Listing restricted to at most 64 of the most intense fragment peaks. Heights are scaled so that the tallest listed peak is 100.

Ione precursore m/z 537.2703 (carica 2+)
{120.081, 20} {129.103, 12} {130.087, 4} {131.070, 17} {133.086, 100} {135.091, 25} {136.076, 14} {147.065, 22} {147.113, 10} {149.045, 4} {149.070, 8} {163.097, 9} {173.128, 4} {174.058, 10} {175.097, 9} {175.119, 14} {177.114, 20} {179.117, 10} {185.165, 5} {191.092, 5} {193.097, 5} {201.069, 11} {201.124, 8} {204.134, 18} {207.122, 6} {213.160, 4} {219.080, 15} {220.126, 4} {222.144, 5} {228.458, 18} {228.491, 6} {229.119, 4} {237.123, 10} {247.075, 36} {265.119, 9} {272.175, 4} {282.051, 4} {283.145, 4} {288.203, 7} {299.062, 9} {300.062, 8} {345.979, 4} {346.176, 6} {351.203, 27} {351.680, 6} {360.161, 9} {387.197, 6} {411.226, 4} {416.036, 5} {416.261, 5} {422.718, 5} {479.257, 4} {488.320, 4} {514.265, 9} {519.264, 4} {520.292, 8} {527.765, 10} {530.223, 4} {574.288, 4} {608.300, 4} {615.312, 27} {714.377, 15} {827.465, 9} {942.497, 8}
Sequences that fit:
- MDLVTYFGK: high, 99%
Elemental formula: C50H76N10O14S | Mass error: -0.3 ppm | Intensity explained: 33% | Cleavages seen: 8 of 8 | Protein: 2',3'-cyclic-nucleotide 3'-phosphodiesterase (CNP, P09543) | Protein positions: 236-244 | Neutral mass: 1072.526 Da
Explained peaks:
120.08 F immonium
129.10 y1-H2O
130.09 y1-NH3
136.08 Y immonium
147.11 y1
204.13 y2
219.08 a2
247.08 b2
351.20 y3
360.16 b3
514.27 y4
615.31 y5
714.38 y6
827.47 y7
942.50 y8

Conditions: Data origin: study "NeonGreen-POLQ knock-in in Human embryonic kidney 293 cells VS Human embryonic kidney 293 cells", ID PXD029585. The material is from Homo sapiens. Cleaved with trypsin. Acquired on Orbitrap Exploris 480 with HCD.